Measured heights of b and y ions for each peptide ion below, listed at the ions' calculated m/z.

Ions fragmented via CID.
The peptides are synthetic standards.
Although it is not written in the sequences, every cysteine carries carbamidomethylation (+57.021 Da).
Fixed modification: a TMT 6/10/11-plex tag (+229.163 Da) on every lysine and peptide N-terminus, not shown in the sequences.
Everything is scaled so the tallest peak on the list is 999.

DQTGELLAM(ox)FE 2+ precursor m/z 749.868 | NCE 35
(295.129,421) y2+; (345.197,35) b1+; (442.164,333) y3+; (473.256,53) b2+; (513.201,386) y4+;
(574.303,70) b3+; (626.285,228) y5+; (631.325,53) b4+; (739.370,123) y6+; (760.367,193) b5+;
(873.452,403) b6+; (925.434,53) y8+; (986.536,999) b7+; (1026.481,35) y9+; (1057.573,684) b8+;
(1204.608,649) b9+

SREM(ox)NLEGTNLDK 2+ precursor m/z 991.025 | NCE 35
(376.276,999) y1+; (602.346,500) b3+; (803.391,500) b12++; (876.499,500) y6+; (1105.551,333) b7+;
(1605.774,666) b12+

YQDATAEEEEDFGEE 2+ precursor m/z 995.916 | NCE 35
(334.124,129) y3+; (393.234,54) b1+; (481.193,150) y4+; (521.292,75) b2+; (596.220,204) y5+;
(636.319,140) b3+; (707.356,612) b4+; (725.262,204) y6+; (808.404,537) b5+; (854.305,301) y7+;
(879.441,795) b6+; (983.348,183) y8+; (1008.484,999) b7+; (1112.390,344) y9+; (1137.526,795) b8+;
(1183.427,193) y10+; (1266.569,419) b9+; (1284.475,183) y11+; (1355.512,21) y12+; (1395.611,483) b10+;
(1470.539,43) y13+; (1510.638,430) b11+; (1598.598,32) y14+; (1657.707,333) b12+; (1714.728,86) b13+

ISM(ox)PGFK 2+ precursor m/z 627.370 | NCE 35
(339.213,10) y4++; (343.254,400) b1+; (376.276,150) y1+; (412.731,20) y5++; (430.286,240) b2+;
(523.344,60) y2+; (577.322,310) b3+; (580.366,70) y3+; (674.374,10) b4+; (677.418,999) y4+;
(731.396,20) b5+; (824.454,70) y5+; (878.464,70) b6+; (911.486,280) y6+

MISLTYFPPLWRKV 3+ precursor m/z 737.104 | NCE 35
(361.211,115) b1+; (474.295,154) b2+; (475.344,96) y2+; (514.334,77) y6++; (561.327,135) b3+;
(562.861,711) y7++; (631.445,38) y3+; (636.395,211) y8++; (674.411,154) b4+; (717.927,115) y9++;
(768.450,115) y10++; (775.459,211) b5+; (817.525,58) y4+; (824.992,115) y11++; (868.508,442) y12++;
(925.051,442) y13++; (930.609,38) y5+; (938.522,192) b6+; (1027.661,999) y6+; (1085.590,327) b7+;
(1124.714,346) y7+; (1182.643,19) b8+; (1271.783,77) y8+

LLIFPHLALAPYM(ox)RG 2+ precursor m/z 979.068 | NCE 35
(343.254,280) b1+; (379.176,10) y3+; (456.338,539) b2+; (504.271,10) y9++; (532.347,10) b7++;
(542.239,50) y4+; (567.865,70) b8++; (569.422,999) b3+; (572.800,30) y10++; (621.327,40) y11++;
(624.408,30) b9++; (639.292,250) y5+; (659.926,50) b10++; (708.452,80) b11++; (710.329,150) y6+;
(716.491,979) b4+; (751.403,30) y13++; (789.984,180) b12++; (807.945,70) y14++; (813.544,100) b5+;
(823.413,120) y7+; (863.502,70) b13++; (894.450,240) y8+; (941.552,370) b14++; (950.602,310) b6+;
(1007.534,40) y9+; (1063.687,240) b7+; (1134.724,170) b8+; (1144.593,60) y10+; (1241.646,669) y11+;
(1247.808,200) b9+; (1318.845,420) b10+; (1388.714,500) y12+; (1501.798,170) y13+; (1614.882,90) y14+

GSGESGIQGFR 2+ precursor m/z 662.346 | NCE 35
(287.192,150) b1+; (322.187,30) y2+; (374.224,130) b2+; (379.209,130) y3+; (431.245,130) b3+;
(507.267,130) y4+; (560.288,939) b4+; (620.352,70) y5+; (647.320,470) b5+; (677.373,140) y6+;
(704.341,579) b6+; (764.405,999) y7+; (817.425,879) b7+; (893.448,70) y8+; (945.484,789) b8+;
(950.469,230) y9+; (1002.505,400) b9+; (1037.501,220) y10+; (1149.574,380) b10+

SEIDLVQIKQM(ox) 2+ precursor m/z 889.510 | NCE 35
(446.245,222) b2+; (559.329,222) b3+; (651.370,333) y3+; (674.356,999) b4+; (742.958,666) b9++;
(787.440,444) b5+; (806.987,444) b10++; (991.581,111) y6+; (1014.567,222) b7+; (1104.665,333) y7+;
(1127.651,222) b8+

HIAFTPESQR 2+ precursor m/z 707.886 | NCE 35
(367.229,579) b1+; (390.210,300) y3+; (480.313,490) b2+; (513.284,20) b7++; (551.350,330) b3+;
(556.801,50) b8++; (616.305,280) y5+; (620.830,20) b9++; (698.419,400) b4+; (717.353,140) y6+;
(799.466,280) b5+; (864.421,380) y7+; (935.458,999) y8+; (1025.562,280) b7+; (1048.542,669) y9+;
(1112.594,20) b8+; (1240.652,70) b9+

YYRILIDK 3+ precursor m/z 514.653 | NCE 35
(188.642,20) y1++; (302.697,40) y3++; (356.703,410) b3++; (359.239,30) y4++; (376.276,759) y1+;
(393.234,70) b1+; (413.245,60) b4++; (469.787,200) b5++; (491.303,599) y2+; (493.832,130) y6++;
(526.329,150) b6++; (556.297,80) b2+; (575.363,110) y7++; (583.842,999) b7++; (604.387,390) y3+;
(717.471,150) y4+; (830.555,110) y5+; (938.566,20) b5+; (1051.650,10) b6+; (1166.677,20) b7+

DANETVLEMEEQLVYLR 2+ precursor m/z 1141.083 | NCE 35
(345.197,140) b1+; (416.234,60) b2+; (451.266,110) y3+; (530.277,230) b3+; (550.335,80) y4+;
(659.320,450) b4+; (663.419,70) y5+; (760.367,679) b5+; (791.477,310) y6+; (859.436,699) b6+;
(920.520,400) y7+; (968.988,30) y16++; (972.520,559) b7+; (1049.563,250) y8+; (1101.562,559) b8+;
(1180.603,789) y9+; (1232.603,240) b9+; (1309.646,589) y10+; (1361.646,270) b10+; (1422.730,999) y11+;
(1490.688,210) b11+; (1521.798,360) y12+; (1618.747,140) b12+; (1622.846,490) y13+; (1731.831,120) b13+;
(1751.888,140) y14+; (1830.899,160) b14+; (1865.931,150) y15+; (1936.969,260) y16+; (1993.963,50) b15+

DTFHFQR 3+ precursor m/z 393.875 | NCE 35
(175.119,60) y1+; (294.156,659) y4++; (303.178,130) y2+; (345.197,240) b1+; (365.690,260) b4++;
(367.690,30) y5++; (418.214,180) y6++; (439.224,60) b5++; (446.245,200) b2+; (450.246,999) y3+;
(503.253,40) b6++; (587.305,190) y4+; (593.313,659) b3+; (730.372,30) b4+

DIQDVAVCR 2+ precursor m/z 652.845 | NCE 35
(335.150,20) y2+; (345.197,190) b1+; (434.218,20) y3+; (458.281,70) b2+; (505.255,60) y4+;
(586.340,90) b3+; (604.324,999) y5+; (701.367,999) b4+; (719.350,70) y6+; (800.435,130) b5+;
(847.409,100) y7+; (871.472,230) b6+; (960.493,200) y8+; (970.541,190) b7+; (1130.571,60) b8+